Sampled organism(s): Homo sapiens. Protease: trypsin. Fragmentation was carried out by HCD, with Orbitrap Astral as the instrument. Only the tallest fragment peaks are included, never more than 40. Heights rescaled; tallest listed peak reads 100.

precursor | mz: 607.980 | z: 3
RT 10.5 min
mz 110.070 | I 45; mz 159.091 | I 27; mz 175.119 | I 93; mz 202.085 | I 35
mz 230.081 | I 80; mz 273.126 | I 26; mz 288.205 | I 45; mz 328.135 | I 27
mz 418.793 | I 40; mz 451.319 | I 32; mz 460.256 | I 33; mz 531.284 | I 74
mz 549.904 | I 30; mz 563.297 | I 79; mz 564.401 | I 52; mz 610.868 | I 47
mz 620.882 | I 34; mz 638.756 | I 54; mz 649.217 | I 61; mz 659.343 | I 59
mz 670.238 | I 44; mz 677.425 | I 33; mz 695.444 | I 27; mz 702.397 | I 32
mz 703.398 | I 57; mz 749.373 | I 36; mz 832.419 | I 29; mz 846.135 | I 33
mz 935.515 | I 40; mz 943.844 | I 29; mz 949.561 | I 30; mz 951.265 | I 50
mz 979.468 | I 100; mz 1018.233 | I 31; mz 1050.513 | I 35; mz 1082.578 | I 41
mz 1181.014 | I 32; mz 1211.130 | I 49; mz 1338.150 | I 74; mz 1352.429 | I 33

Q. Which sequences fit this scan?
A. [TMTpro]-EEWTEAIQAVADR
Certainty: 99%

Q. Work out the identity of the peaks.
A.
y1 175.119
y4 460.256
y5 531.284
y6 659.343
b2 563.297
b3 749.373
b5 979.468
b6 1050.513
b4-H2O 832.419
immonium W 159.091

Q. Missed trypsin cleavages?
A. No.

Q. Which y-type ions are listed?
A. y1, y4, y5 and y6.

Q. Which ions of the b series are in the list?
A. b2, b3, b5 and b6.

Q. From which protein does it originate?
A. RAC-gamma serine/threonine-protein kinase (AKT3, Q9Y243), residues 96 to 108.